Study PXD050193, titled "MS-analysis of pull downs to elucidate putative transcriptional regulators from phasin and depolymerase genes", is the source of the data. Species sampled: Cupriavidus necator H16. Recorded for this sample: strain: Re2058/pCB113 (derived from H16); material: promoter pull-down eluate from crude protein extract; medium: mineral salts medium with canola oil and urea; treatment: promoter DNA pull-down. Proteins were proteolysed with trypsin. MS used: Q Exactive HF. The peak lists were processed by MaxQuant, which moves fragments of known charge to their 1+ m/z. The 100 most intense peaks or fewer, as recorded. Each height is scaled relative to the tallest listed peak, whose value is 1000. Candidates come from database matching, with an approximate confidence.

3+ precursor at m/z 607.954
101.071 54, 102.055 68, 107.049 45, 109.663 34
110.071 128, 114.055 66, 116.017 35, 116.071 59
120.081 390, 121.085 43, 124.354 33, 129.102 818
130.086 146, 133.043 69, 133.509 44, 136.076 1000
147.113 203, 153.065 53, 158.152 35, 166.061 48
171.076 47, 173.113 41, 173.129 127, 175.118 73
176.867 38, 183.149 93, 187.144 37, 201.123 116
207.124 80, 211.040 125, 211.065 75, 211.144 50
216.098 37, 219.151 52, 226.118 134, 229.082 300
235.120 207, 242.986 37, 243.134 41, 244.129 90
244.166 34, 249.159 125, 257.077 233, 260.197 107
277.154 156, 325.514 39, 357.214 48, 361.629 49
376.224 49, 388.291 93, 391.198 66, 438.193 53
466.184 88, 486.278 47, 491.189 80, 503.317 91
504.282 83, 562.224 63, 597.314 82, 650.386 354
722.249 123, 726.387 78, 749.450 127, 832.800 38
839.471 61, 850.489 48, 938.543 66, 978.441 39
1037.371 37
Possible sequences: {"(+26)-DDPHAC(cam)YSTVFDKLK": "probable"}
Matched intensity: 70%; Bonds covered: 11 of 14; Source protein: Albumin (ALB, P02769); Organism: Bos taurus; Observed mass: 1820.840 Da; Residues whose order the peaks leave open: D1-D2, P3-H4, Y7-S8
Matched peaks:
  110.071 immonium H
  114.055 a1
  120.081 immonium F
  121.085 immonium F iso1
  129.102 y1-H2O
  130.086 y1-NH3
  133.043 immonium C(cam)
  136.076 immonium Y
  147.113 y1
  173.129 int(TV-CO)
  201.123 int(TV)
  207.124 int(PH-CO)
  229.082 a2
  235.120 int(PH)
  244.129 int(DK)
  257.077 b2
  260.197 y2
  357.214 int(DKL)
  361.629 b6²⁺
  388.291 y3
  391.198 int(FDK)
  466.184 int(PHAC(cam))
  491.189 b4
  503.317 y4
  504.282 int(FDKL)
  562.224 b5
  650.386 y5
  722.249 b6
  749.450 y6
  850.489 y7